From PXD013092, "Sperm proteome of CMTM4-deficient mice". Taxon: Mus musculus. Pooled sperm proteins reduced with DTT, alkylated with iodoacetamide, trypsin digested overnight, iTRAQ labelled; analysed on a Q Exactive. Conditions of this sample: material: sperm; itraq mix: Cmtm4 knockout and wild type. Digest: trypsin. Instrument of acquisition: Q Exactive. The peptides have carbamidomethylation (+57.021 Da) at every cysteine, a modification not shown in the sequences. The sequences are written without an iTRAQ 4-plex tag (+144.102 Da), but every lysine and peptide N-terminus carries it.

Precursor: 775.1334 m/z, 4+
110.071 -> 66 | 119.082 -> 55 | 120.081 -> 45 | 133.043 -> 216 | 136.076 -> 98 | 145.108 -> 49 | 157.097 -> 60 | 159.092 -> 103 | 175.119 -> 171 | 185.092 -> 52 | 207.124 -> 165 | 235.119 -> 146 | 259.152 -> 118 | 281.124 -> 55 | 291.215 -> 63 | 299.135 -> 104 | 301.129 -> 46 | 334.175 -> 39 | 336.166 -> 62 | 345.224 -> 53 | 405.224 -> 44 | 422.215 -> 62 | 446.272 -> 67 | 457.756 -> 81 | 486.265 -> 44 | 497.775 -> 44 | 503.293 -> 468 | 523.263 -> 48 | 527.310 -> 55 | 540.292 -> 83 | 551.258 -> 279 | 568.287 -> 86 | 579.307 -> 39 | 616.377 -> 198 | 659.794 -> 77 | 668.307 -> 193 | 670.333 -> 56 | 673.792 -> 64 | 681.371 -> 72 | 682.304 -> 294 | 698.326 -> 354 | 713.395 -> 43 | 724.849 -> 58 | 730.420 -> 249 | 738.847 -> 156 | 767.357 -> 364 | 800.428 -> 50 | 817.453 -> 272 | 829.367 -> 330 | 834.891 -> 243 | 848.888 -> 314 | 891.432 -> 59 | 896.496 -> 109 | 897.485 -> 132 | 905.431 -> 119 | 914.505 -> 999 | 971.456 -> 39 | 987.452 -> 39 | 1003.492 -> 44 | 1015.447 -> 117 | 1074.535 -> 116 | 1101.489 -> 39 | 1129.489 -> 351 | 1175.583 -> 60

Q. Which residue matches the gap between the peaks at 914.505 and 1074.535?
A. The gap is 160.030, which matches cysteine (C) with carbamidomethylation, residue mass 160.031.

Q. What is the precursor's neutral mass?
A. Evaluating 4 × (m/z − 1.00728) gives 3096.504 Da.

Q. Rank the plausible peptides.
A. NYEFMWNPHLGYILTCPSNLGTGLR (very high, 99%)

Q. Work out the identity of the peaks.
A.
ion	m/z
y1	175.119
y3	345.224
y4	446.272
y5	503.293
y6	616.377
y7	730.420
y8	817.453
y9	914.505
y9++	457.756
y10	1074.535
y11	1175.583
b1	259.152
b2	422.215
b3	551.258
b4	698.326
b5	829.367
b6	1015.447
b7	1129.489
b9++	682.304
b10++	738.847
b11++	767.357
b12++	848.888
b13++	905.431
y5-NH3	486.265
y7-NH3	713.395
y8-NH3	800.428
y9-H2O	896.496
y9-NH3	897.485
b9-NH3++	673.792
b15-H2O++	1003.492
a3	523.263
a4	670.333
a6	987.452
a7	1101.489
int(PS-CO)	157.097
int(PS)	185.092
int(PH-CO)	207.124
int(PH)	235.119
int(PSN-H2O)	281.124
int(PSN)	299.135
int(WN)	301.129
int(LGY)	334.175
int(PHLG)	405.224
int(PHLGY)	568.287
int(PHLGYI)	681.371
immonium H	110.071
immonium F	120.081
immonium C(cam)	133.043
immonium Y	136.076
immonium W	159.092
cleaved tag	145.108

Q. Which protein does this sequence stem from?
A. Creatine kinase B-type (Ckb, Q04447), residues 268 to 292.